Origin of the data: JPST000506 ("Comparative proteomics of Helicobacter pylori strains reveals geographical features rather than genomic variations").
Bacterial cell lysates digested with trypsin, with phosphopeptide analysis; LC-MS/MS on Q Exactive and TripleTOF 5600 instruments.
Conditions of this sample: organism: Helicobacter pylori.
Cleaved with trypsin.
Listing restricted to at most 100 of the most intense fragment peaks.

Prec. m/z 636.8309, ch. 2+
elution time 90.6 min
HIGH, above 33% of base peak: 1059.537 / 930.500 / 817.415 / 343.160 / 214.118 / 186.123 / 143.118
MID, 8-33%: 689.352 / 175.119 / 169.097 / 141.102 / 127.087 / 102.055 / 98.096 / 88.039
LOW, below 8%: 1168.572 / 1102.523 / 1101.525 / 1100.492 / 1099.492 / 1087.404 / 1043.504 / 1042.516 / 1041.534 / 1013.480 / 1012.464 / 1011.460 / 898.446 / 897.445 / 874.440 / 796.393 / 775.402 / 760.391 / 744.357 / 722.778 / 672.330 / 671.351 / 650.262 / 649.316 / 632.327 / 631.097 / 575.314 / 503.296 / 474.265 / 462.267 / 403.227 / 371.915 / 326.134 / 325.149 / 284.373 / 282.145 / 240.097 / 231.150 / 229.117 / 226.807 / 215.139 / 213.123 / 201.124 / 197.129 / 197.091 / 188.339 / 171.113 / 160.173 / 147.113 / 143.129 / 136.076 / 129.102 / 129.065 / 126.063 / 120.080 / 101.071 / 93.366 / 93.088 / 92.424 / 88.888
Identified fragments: 175.119 y1 +R | 403.227 y3 +ID | 474.265 y4 +A | 575.314 y5 +T | 689.352 y6 +N | 760.391 y7 +A | 817.415 y8 +G | 930.500 y9 +I | 1059.537 y10 +E | 214.118 b2 +NV | 343.160 b3 +E | 671.351 y6-18 | 672.330 y6-17 | 1041.534 y10-18 | 1042.516 y10-17 | 197.091 b2-17 | 325.149 b3-18 | 326.134 b3-17 | 186.123 a2 | 101.071 int. GA-28 | 129.065 int. GA | 143.118 int. IG-28 | 171.113 int. IG | 201.124 int. VE-28 | 229.117 int. VE | 88.039 imm(D) | 102.055 imm(E)
Rank 1: NVEIGANTAIDR (confident)
Modified residues: none
Error: +0.2 ppm
Bond coverage: 9 of 11
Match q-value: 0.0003
Protein match: UDP-3-O-acylglucosamine N-acyltransferase (lpxD, O24991)
Organism: Helicobacter pylori
Residues whose order the peaks leave open: N1-V2, I10-D11